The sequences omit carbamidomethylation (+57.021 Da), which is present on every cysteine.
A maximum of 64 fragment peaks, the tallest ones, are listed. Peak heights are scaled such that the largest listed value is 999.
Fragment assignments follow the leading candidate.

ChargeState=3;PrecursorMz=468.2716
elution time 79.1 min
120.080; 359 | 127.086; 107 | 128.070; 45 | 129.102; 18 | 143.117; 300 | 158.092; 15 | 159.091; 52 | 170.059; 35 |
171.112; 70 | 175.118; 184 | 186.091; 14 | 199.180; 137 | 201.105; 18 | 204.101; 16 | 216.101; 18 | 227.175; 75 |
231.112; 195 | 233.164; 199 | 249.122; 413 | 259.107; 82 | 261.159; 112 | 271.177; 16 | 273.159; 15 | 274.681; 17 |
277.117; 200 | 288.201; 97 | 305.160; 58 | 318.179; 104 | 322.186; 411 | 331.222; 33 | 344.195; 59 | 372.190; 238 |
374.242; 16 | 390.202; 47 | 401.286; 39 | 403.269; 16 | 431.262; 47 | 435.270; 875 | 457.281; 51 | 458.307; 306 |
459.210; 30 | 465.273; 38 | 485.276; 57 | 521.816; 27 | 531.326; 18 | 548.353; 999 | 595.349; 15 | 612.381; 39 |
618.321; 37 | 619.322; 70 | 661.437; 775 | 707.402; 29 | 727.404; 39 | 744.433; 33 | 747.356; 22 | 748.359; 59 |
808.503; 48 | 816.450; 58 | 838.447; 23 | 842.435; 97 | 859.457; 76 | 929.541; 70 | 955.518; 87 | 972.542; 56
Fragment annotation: 175.118 = y1 +R; 288.201 = y2 +L; 401.286 = y3 +I; 458.307 = y4 +G; 744.433 = y6 +DK[Carbamyl]; 859.457 = y7 +D; 972.542 = y8 +I; 171.112 = b2 +GL; 318.179 = b3 +F; 431.262 = b4 +I; 158.092 = y1-NH3; 271.177 = y2-NH3; 612.381 = y5-NH3; 727.404 = y6-NH3; 842.435 = y7-NH3; 955.518 = y8-NH3; 143.117 = a2; 403.269 = a4; 374.242 = int(LFI); 120.080 = immonium F
First choice: GLFIIDDK[Carbamyl]GILR (probable)
Formula: C64H107N17O18; Error: -3.6 ppm; Cleavages seen: 9 of 11; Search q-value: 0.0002

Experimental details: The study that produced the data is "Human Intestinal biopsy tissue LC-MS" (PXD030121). Species: Homo sapiens. Experimental condition: material: colon biopsy tissue; clinical group: severe ulcerative colitis; treatment: none (no infliximab history). Digestion of the proteins employed trypsin. Acquired on Orbitrap Exploris 480 with HCD.